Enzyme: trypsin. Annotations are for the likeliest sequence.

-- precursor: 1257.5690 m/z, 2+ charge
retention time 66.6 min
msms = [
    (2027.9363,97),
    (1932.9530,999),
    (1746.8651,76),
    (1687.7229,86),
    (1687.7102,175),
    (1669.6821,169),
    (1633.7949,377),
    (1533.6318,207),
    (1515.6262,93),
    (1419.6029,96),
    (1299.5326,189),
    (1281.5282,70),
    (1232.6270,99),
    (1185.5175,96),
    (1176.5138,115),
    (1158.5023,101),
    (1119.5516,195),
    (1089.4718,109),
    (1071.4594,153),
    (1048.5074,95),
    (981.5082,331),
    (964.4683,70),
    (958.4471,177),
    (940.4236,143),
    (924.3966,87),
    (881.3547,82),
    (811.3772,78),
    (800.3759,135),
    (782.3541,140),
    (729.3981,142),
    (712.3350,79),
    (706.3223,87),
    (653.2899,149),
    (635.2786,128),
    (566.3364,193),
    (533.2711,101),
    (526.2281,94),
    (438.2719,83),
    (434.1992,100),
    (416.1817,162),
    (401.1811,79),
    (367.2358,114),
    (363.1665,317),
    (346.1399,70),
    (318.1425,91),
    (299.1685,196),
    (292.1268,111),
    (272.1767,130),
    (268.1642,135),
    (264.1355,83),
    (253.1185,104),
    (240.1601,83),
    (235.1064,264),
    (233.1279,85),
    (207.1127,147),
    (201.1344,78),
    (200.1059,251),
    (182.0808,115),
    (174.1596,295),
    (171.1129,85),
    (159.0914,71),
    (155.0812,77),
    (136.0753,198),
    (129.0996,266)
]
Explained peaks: 182.0808 [y1] | 253.1185 [y2] | 416.1817 [y3] | 981.5082 [y9] | 235.1064 [b2] | 653.2899 [b6] | 800.3759 [b7] | 958.4471 [b9] | 1089.4718 [b10] | 1176.5138 [b11] | 1419.6029 [b14] | 1533.6318 [b15] | 1687.7102 [b17] | 526.2281 [y4-H2O] | 964.4683 [y9-NH3] | 635.2786 [b6-H2O] | 782.3541 [b7-H2O] | 940.4236 [b9-H2O] | 1071.4594 [b10-H2O] | 1158.5023 [b11-H2O] | 1515.6262 [b15-H2O] | 1669.6821 [b17-H2O] | 207.1127 [a2] | 268.1642 [internal PGI] | 318.1425 [internal PYG] | 363.1665 [internal AQY] | 367.2358 [internal PGIV] | 438.2719 [internal PGIVA] | 136.0753 [Y immonium]
Likeliest peptide: FSPYGTFGTMSGGENPGIVAQYAY, very strong
Modified residues: none; Monoisotopic mass: 2513.1209 Da; Explained intensity: 45%; Bond coverage: 12 of 23; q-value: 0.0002; Precursor neutral mass: 2513.123 Da; Residues the ladder does not order: F1-S2, P3-T6, G8-T9, G12-E14, P16-G17, I18-Q21